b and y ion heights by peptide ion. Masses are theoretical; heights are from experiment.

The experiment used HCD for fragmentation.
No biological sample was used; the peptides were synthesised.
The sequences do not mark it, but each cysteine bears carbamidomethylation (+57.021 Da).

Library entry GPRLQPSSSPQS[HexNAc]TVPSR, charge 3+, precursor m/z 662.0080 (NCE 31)
175.119,10.0% y1
311.183,6.0% b3
359.204,68.0% y3
368.709,12.0% b7(2+)
455.741,12.0% b9(2+)
458.272,28.0% y4
552.325,64.0% b5
559.320,38.0% y5
568.296,10.0% b11(2+)
736.410,12.0% b7
823.442,26.0% b8
910.474,100.0% b9
1135.585,8.0% b11

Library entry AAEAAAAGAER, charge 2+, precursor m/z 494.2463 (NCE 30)
143.081,52.0% b2
175.119,9.0% y1
272.124,56.0% b3
343.161,27.0% b4
414.198,20.0% b5
432.220,64.0% y4
485.235,13.0% b6
503.257,55.0% y5
574.294,100.0% y6
645.331,88.0% y7
716.369,76.0% y8
845.411,27.0% y9

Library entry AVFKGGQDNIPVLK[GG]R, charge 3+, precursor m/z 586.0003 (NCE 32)
171.113,7.0% b2
175.119,5.0% y1
318.181,1.0% b3
363.735,20.0% y5(2+)
417.257,3.0% y2
515.769,2.0% b10(2+)
530.341,12.0% y3
629.409,10.0% y4
688.378,2.0% b7
726.462,100.0% y5
793.444,1.0% y13(2+)
803.405,9.0% b8
839.546,1.0% y6
917.448,23.0% b9
1030.532,3.0% b10

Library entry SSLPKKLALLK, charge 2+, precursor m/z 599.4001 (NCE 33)
147.113,43.8% y1
175.071,20.3% b2
260.197,26.6% y2
288.155,4.7% b3
373.281,4.7% y3
407.300,3.1% y7(2+)
444.318,7.8% y4
455.826,98.4% y8(2+)
512.368,23.4% y9(2+)
555.884,4.7% y10(2+)
557.402,12.5% y5
641.398,3.1% b6
685.497,26.6% y6
754.482,4.7% b7
813.592,17.2% y7
825.519,7.8% b8
910.645,100.0% y8
938.603,17.2% b9
1023.729,6.2% y9
1051.687,12.5% b10

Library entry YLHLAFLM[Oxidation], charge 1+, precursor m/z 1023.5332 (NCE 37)
166.053,6.0% y1
279.137,11.0% y2
414.214,100.0% b3
527.298,15.0% b4
598.335,14.0% b5
610.327,1.0% y5
745.403,4.0% b6

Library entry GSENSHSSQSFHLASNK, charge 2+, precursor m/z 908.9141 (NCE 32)
261.156,39.0% y2
348.188,82.0% y3
419.225,100.0% y4
532.309,56.0% y5
612.237,54.0% b6
643.263,61.0% b12(2+)
669.368,48.0% y6
671.829,29.0% y12(2+)
699.805,24.0% b13(2+)
735.324,22.0% b14(2+)
772.366,16.0% y14(2+)
835.861,22.0% b16(2+)
903.468,28.0% y8
914.360,20.0% b9
1031.527,20.0% y9
1118.559,46.0% y10
1148.460,24.0% b11
1205.591,55.0% y11
1285.519,30.0% b12
1342.650,36.0% y12
1398.603,27.0% b13
1429.682,23.0% y13
1469.640,28.0% b14

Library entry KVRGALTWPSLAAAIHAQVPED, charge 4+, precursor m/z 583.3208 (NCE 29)
134.045,77.0% y1
263.087,8.0% y2
360.140,100.0% y3
363.735,5.0% b7(2+)
456.774,46.0% b8(2+)
459.209,4.0% y4
505.301,11.0% b9(2+)
548.817,17.0% b10(2+)
558.326,4.0% b16(3+)
582.005,11.0% b17(3+)
605.359,18.0% b11(2+)
624.692,61.0% b18(3+)
640.877,18.0% b12(2+)
657.714,29.0% b19(3+)
676.396,7.0% b13(2+)
711.914,4.0% b14(2+)
726.462,11.0% b7
768.456,2.0% b15(2+)
872.504,5.0% b17(2+)
912.541,47.0% b8
936.534,35.0% b18(2+)
986.068,22.0% b19(2+)

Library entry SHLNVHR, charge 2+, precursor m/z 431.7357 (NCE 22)
175.119,15.0% y1
225.098,84.0% b2
312.178,7.0% y2
338.182,26.0% b3
388.220,36.0% y6(2+)
411.246,6.0% y3
452.225,6.0% b4
525.289,43.0% y4
551.294,6.0% b5
638.373,100.0% y5
688.353,8.0% b6